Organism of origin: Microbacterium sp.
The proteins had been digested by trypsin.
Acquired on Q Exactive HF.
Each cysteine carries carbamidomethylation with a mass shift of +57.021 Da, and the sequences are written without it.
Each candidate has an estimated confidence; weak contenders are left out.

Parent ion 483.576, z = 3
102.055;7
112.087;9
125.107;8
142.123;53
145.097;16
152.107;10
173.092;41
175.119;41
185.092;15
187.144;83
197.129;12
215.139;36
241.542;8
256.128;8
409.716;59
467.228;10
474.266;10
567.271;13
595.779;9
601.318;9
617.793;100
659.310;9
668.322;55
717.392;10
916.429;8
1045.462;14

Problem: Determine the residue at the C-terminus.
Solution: Arginine, written R.

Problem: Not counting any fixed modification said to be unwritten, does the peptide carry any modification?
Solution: No, there is none to report.

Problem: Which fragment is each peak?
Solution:
mz,ion
102.055,imm. E
112.087,imm. R-NH3
145.097,int TA-CO
173.092,int TA
175.119,y1
187.144,a2
197.129,b2-H2O
215.139,b2
409.716,y6++
467.228,y7++
567.271,y9++
601.318,y4-NH3
617.793,y10++
659.310,y11-H2O++
668.322,y11++
916.429,y7-NH3
1045.462,y8-NH3

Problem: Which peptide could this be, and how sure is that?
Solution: {"ITTAEDAEWTRR": "99%"}

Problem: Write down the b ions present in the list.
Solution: b2.

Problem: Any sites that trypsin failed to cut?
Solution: 1 missed: after R11.